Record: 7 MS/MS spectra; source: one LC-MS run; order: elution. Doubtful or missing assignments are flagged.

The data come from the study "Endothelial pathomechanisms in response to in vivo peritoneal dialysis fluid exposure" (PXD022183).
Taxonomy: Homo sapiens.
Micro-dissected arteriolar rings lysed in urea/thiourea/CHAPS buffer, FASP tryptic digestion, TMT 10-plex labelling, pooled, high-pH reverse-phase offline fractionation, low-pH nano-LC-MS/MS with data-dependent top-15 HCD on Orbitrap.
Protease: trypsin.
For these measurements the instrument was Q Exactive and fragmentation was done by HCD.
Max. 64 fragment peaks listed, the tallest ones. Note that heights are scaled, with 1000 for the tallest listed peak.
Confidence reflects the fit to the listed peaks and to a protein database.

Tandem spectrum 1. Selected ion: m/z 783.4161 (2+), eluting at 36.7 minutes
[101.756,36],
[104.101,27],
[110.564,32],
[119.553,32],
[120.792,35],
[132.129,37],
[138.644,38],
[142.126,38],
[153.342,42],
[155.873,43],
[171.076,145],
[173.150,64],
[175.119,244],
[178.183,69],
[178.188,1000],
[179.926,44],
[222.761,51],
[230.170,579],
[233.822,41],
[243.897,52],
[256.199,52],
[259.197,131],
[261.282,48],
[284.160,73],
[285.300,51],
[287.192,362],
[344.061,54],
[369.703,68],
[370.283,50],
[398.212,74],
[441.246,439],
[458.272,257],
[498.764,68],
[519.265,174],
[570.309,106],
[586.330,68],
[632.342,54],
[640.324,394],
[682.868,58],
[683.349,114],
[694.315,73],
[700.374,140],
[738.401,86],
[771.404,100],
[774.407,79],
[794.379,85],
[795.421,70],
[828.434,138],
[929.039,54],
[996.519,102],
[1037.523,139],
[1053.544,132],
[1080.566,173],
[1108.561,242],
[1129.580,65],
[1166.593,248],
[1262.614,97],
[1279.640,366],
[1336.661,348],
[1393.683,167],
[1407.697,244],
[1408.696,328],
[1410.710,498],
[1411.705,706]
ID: [TMT6plex]-GP[Oxidation]P[Oxidation]GPAGANGAP[Oxidation]GLR
Conf.: moderate
Alternative assignments: -
Peak identities: intact tag = 230.170, y4-NH3 = 441.246, y14^2+ = 640.324, y14 = 1279.640, b1 = 287.192, y4 = 458.272, y13 = 1166.593, y1 = 175.119, b11 = 1108.561, a11 = 1080.566, internal-P[Oxidation]G = 171.076, y7 = 700.374, b10 = 1037.523, y9 = 828.434, y12 = 1053.544, a1 = 259.197, y7-NH3 = 683.349, b4 = 570.309, y11 = 996.519, y8 = 771.404, y14-NH3 = 1262.614, b6 = 738.401, p-H2O^2+ = 774.407, internal-P[Oxidation]GL = 284.160, b7 = 795.421, y11^2+ = 498.764, y6 = 586.330

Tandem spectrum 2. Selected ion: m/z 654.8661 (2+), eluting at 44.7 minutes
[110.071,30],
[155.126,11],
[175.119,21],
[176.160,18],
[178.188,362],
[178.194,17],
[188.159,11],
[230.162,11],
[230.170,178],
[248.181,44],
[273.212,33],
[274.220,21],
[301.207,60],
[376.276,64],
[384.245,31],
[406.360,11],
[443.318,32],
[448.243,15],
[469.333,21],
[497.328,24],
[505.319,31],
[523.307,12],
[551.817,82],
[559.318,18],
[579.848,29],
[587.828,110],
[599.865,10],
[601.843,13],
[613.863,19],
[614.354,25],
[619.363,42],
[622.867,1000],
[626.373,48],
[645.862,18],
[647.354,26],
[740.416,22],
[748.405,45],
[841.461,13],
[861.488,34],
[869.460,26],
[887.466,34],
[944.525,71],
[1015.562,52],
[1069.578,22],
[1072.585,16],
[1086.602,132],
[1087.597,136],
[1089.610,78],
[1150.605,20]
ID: [TMT6plex]-AM[Oxidation]LENEK[TMT6plex]
Conf.: strong
Alternative assignments: -
Explained intensity: 54% | Backbone bonds with an ion: 6 of 6
Peak identities: p-CH4SO^2+ = 622.867, intact tag = 230.170, y6-CH4SO = 944.525, y1 = 376.276, b1 = 301.207, b4-CH4SO = 626.373, y4 = 748.405, y3 = 619.363, y5 = 861.488, a1 = 273.212, y2 = 505.319, b2-CH4SO = 384.245, b6-CH4SO = 869.460, b3-CH4SO = 497.328, b5-CH4SO = 740.416, p-H2O^2+ = 645.862, b2 = 448.243

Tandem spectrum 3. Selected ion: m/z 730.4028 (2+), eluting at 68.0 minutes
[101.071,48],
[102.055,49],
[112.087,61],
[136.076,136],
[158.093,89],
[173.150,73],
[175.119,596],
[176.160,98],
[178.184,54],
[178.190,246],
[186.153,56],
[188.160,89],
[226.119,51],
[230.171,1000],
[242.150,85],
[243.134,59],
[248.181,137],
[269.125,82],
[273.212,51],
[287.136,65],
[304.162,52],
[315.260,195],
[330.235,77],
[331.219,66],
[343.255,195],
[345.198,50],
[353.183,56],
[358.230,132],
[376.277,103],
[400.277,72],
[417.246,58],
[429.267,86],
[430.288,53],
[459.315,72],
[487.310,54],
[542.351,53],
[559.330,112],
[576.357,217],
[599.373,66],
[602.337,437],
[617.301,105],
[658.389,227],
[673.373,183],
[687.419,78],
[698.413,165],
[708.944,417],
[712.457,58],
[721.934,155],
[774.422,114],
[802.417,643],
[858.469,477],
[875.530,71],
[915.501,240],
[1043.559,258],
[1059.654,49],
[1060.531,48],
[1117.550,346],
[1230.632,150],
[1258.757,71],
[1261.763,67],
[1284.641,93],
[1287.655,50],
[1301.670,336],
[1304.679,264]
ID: [TMT6plex]-LGSDAELQIER
Conf.: very strong
Alternative assignments: -
Explained intensity: 57% | Backbone bonds with an ion: 10 of 10 | Termini: one end was not made by the enzyme
Peak identities: intact tag = 230.171, b6 = 802.417, y1 = 175.119, y7 = 858.469, b4 = 602.337, y10 = 1117.550, b8 = 1043.559, b7 = 915.501, y5 = 658.389, b1 = 343.255, a1 = 315.260, b5 = 673.373, a6 = 774.422, y1-NH3 = 158.093, internal-LQ = 242.150, a3 = 459.315, b2 = 400.277, y2-NH3 = 287.136, imm R-NH3 = 112.087, internal-EL = 243.134, y3 = 417.246, b3 = 487.310, y2 = 304.162, imm E = 102.055, y9 = 1060.531, imm Q = 101.071

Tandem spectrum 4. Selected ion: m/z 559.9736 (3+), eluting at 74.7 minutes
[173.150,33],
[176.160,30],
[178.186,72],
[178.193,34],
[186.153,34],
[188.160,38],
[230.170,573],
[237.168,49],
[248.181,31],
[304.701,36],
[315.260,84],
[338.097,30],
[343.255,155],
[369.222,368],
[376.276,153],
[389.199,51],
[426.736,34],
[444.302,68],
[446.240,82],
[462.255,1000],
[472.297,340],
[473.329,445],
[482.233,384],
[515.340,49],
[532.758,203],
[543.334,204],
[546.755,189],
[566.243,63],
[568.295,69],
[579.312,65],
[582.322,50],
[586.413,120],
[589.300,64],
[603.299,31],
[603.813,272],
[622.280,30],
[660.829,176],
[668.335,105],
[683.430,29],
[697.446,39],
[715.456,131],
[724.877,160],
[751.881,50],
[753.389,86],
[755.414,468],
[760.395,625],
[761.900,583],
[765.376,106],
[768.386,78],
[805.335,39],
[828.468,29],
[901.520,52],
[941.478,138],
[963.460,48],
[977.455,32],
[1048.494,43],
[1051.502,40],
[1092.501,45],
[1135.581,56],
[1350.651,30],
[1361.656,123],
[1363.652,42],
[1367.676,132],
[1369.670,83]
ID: [TMT6plex]-LEAPDADELPK[TMT6plex] with a sodium ion in place of a proton (+21.982 Da); the site is not settled
Conf.: strong
Alternative assignments: -
Peak identities: y6^2+ = 462.255, intact tag = 230.170, b5 = 755.414, y2 = 473.329, y4^2+ = 369.222, b2 = 472.297, y9^2+ = 603.813, b3 = 543.334, b1 = 343.255, y1 = 376.276, b7 = 941.478, y3 = 586.413, y10^2+ = 668.335, a1 = 315.260, y8^2+ = 568.295, a2 = 444.302, y8 = 1135.581, a3 = 515.340, y2^2+ = 237.168, b8 = 1092.501, y5^2+ = 426.736, internal-ADE[Cation:Na] = 338.097

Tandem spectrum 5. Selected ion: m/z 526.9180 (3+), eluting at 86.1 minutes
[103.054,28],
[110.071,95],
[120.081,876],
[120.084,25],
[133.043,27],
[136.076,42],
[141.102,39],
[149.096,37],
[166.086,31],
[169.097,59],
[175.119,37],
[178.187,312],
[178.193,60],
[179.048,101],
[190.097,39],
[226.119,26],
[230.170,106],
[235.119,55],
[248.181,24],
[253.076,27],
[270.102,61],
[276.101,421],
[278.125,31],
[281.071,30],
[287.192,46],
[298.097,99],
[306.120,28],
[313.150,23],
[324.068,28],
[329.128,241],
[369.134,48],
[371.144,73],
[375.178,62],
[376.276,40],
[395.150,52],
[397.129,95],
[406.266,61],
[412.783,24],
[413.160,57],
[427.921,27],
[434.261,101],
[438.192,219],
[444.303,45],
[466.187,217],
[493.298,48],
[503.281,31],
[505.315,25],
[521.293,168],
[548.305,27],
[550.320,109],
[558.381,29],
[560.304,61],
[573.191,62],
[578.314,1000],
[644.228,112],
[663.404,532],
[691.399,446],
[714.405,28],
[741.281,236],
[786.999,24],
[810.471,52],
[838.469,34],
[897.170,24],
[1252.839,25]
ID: [TMT6plex]-GFSGIFPAC[Carbamidomethyl]HPC[Carbamidomethyl]
Conf.: very strong
Alternative assignments: -
Explained intensity: 79% | Backbone bonds with an ion: 11 of 11 | Termini: one end was not made by the enzyme
Peak identities: b4 = 578.314, imm F = 120.081, a5 = 663.404, b5 = 691.399, y2 = 276.101, internal-PAC[Carbamidomethyl] = 329.128, y6 = 741.281, internal-PAC[Carbamidomethyl]H = 466.187, b3 = 521.293, y5 = 644.228, a4 = 550.320, intact tag = 230.170, b2 = 434.261, y1 = 179.048, internal-C[Carbamidomethyl]H = 298.097, imm H = 110.071, y6^2+ = 371.144, y4 = 573.191, a2 = 406.266, b4-H2O = 560.304, internal-C[Carbamidomethyl]H-CO = 270.102, internal-PA = 169.097, y3 = 413.160, internal-HP = 235.119, y3-H2O = 395.150, a6 = 810.471, a3 = 493.298, internal-AC[Carbamidomethyl]H = 369.134, b1 = 287.192, internal-PA-CO = 141.102, b6 = 838.469, b3-H2O = 503.281, imm C(cam) = 133.043

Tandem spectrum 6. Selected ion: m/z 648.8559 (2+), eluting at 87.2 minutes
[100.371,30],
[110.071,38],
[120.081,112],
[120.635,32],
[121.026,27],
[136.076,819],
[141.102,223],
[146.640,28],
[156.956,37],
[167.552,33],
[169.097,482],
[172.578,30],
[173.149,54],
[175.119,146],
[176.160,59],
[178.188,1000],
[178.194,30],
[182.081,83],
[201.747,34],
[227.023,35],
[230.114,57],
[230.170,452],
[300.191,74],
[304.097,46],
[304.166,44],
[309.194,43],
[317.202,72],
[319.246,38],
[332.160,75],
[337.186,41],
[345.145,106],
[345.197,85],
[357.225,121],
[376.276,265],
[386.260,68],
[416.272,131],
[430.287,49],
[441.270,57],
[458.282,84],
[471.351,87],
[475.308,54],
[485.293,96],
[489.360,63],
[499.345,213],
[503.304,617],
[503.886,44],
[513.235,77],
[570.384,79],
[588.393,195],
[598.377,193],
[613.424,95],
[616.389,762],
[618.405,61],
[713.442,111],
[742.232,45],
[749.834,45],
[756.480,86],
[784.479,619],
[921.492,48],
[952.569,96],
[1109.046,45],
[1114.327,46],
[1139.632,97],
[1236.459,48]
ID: [TMT6plex]-SVSIPAPAYY
Conf.: very strong
Alternative assignments: -
Explained intensity: 60% | Backbone bonds with an ion: 8 of 9 | Termini: one end was not made by the enzyme
Peak identities: imm Y = 136.076, b4 = 616.389, b6 = 784.479, b3 = 503.304, internal-PA = 169.097, intact tag = 230.170, internal-PA-CO = 141.102, a4 = 588.393, b4-H2O = 598.377, b2 = 416.272, b5 = 713.442, y2 = 345.145, b3-H2O = 485.293, b8 = 952.569, a6 = 756.480, y1 = 182.081, y4 = 513.235, internal-PAY = 332.160, internal-VSI = 300.191, b1 = 317.202, a3 = 475.308, internal-PAPA = 337.186

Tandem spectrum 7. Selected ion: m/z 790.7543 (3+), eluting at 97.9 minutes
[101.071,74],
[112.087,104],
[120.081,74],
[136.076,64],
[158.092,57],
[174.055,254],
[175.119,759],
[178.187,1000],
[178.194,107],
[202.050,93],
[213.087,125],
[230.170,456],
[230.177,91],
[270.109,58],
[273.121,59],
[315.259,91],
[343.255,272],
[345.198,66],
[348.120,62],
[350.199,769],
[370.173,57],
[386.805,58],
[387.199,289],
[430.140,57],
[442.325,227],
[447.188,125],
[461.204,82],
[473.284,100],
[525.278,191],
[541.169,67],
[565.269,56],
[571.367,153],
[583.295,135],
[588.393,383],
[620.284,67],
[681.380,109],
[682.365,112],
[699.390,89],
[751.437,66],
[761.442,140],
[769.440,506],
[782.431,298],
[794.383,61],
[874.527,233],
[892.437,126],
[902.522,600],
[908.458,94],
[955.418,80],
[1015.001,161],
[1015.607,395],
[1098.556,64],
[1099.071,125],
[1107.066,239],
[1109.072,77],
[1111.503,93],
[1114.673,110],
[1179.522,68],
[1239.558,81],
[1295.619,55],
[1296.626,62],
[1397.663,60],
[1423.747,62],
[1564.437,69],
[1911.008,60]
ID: [TMT6plex]-LVEW[Dioxidation]IIVQC[Carbamidomethyl]GPDVGRPDR
Conf.: strong
Alternative assignments: -
Explained intensity: 55% | Backbone bonds with an ion: 9 of 17
Peak identities: y6^2+ = 350.199, y1 = 175.119, b5 = 902.522, intact tag = 230.170, b6 = 1015.607, y3 = 387.199, b1 = 343.255, a5 = 874.527, b2 = 442.325, internal-PDVGR = 525.278, b3 = 571.367, y5-NH3 = 583.295, internal-VEW[Dioxidation] = 447.188, internal-PD = 213.087, y6-NH3 = 682.365, b7 = 1114.673, y6-H2O = 681.380, imm R-NH3 = 112.087, y10-NH3 = 1111.503, a1 = 315.259, y6 = 699.390, internal-EW[Dioxidation]I = 461.204, y11-NH3 = 1239.558, imm Q = 101.071, y11-NH3^2+ = 620.284, internal-EW[Dioxidation] = 348.120, y2-NH3 = 273.121, internal-GPD = 270.109, y3-NH3 = 370.173, y1-NH3 = 158.092, internal-C[Carbamidomethyl]GPD = 430.140